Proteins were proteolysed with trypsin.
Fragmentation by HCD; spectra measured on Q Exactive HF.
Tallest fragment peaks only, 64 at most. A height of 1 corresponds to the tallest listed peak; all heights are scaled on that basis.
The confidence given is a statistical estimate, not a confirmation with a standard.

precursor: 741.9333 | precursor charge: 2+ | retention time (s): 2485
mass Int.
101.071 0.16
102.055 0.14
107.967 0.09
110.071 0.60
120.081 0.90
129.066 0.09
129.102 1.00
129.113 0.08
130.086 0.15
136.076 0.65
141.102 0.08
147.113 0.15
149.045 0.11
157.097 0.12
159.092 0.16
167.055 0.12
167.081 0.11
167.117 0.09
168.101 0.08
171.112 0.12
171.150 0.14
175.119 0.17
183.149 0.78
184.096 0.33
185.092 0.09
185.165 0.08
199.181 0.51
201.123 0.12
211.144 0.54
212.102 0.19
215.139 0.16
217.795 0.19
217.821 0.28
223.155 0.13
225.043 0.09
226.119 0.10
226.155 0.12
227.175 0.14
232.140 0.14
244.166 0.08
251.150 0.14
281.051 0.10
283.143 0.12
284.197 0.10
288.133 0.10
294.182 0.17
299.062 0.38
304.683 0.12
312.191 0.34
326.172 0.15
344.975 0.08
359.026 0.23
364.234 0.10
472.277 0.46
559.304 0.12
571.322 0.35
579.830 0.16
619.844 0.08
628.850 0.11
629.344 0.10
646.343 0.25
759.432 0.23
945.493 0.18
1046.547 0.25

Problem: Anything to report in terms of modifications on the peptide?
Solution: Yes, the peptide bears succinylation on K11.

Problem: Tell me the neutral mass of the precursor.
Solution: A neutral mass of 1481.852 Da follows from (m/z − 1.00728) × 2.

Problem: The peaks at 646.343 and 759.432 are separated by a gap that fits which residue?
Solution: That is a gap of 113.089, so it matches leucine or isoleucine (L/I) (residue mass 113.084).

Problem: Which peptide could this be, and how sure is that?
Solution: LLPLTWLSSPK[+100.0160]K (90%)

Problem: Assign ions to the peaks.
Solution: 129.102 y1-H2O, 199.181 a2, 472.277 y3, 571.322 y9-H2O++, 312.191 int PLT, 646.343 y5, 1046.547 y8, 759.432 y6, 945.493 y7, 294.182 int PLT-H2O, 159.092 W immonium, 147.113 y1, 130.086 y1-NH3, 227.175 b2, 559.304 y4, 628.850 y10++, 619.844 y10-H2O++